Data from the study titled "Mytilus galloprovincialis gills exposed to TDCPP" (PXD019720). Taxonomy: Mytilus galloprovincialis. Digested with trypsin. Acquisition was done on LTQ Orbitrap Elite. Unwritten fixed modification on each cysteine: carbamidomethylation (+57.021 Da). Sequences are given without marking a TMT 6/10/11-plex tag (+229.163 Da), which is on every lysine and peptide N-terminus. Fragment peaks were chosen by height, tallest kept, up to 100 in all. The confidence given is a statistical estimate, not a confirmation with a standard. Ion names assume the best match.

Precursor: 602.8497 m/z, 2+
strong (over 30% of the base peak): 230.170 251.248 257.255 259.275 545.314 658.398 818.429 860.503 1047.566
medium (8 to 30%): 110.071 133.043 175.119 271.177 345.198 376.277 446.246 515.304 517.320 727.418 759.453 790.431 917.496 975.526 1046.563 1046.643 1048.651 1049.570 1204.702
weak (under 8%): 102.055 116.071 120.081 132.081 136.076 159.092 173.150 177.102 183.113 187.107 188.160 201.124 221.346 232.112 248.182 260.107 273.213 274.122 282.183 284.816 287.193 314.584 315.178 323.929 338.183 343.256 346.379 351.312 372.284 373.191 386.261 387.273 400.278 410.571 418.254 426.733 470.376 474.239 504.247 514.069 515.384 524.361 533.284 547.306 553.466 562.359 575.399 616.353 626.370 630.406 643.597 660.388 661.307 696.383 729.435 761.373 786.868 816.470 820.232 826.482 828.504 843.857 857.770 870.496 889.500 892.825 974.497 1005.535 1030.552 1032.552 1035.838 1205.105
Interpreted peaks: 175.119: y1 +R; 387.273: y3 +VI; 547.306: y4 +C; 660.388: y5 +L; 759.453: y6 +V; 860.503: y7 +T; 345.198: b1 +D; 446.246: b2 +T; 545.314: b3 +V; 658.398: b4 +L; 818.429: b5 +C; 917.496: b6 +V; 271.177: y2-NH3; 418.254: a2; 517.320: a3; 630.406: a4; 790.431: a5; 889.500: a6; 373.191: int(VLC); 474.239: int(TVLC); 133.043: immonium C(cam); 230.170: tag ion
Peptide matches:
1) DTVLCVIR - 99%
PTMs: only the fixed ones | Formula: C49[13C]4H94N13[15N]O15S | Error: +0.0 ppm | Intensity explained: 32% | Protein: Gasdermin pore forming domain-containing protein (MGAL_10B018591, A0A8B6CLD1) | Residues: 245-252 | Organism: Mytilus galloprovincialis